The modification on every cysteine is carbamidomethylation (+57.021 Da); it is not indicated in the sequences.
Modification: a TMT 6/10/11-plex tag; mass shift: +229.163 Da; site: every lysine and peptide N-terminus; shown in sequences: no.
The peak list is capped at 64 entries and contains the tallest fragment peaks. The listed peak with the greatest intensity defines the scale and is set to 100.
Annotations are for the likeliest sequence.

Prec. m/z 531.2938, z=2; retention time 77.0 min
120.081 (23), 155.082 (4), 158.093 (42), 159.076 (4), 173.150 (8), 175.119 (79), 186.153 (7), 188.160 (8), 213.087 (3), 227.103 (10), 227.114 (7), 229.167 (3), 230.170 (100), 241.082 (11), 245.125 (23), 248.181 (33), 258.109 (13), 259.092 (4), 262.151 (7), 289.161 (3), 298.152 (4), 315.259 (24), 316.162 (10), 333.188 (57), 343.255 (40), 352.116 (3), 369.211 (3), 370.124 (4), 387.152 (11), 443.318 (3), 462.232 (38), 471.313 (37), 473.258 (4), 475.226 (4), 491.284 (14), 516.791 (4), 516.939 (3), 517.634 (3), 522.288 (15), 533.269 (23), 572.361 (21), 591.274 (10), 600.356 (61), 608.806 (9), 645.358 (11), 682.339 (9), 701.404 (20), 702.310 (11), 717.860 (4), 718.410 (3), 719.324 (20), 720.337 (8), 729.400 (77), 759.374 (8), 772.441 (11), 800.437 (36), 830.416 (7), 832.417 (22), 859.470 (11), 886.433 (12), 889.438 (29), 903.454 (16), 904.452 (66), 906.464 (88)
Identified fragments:
175.119  y1
262.151  y2
333.188  y3
462.232  y4
591.274  y5
343.255  b1
471.313  b2
600.356  b3
729.400  b4
800.437  b5
158.093  y1-NH3
245.125  y2-NH3
316.162  y3-NH3
702.310  y6-NH3
315.259  a1
443.318  a2
572.361  a3
701.404  a4
772.441  a5
522.288  precursor-H2O++
159.076  internal-AS
241.082  internal-EE-H2O
258.109  internal-QE
259.092  internal-EE
387.152  internal-QEE
230.170  intact tag
Call: LQEEASR (0.99)
Protein match: Nesprin-1 (SYNE1, Q8NF91)
Protein positions: 5715-5721
Taxon: Homo sapiens
Measured neutral mass: 1060.573 Da

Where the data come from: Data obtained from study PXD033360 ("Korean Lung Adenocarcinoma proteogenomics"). Derived from Homo sapiens. Conditions of this sample: material: lung tissue; clinical group: never-smoker lung adenocarcinoma without EGFR or ALK alteration; extract: tryptic peptides, high-pH reversed-phase fraction, global proteome; fraction: 10. Digestion enzyme: trypsin. The mass spectrometer used was Q Exactive, with HCD as the fragmentation method.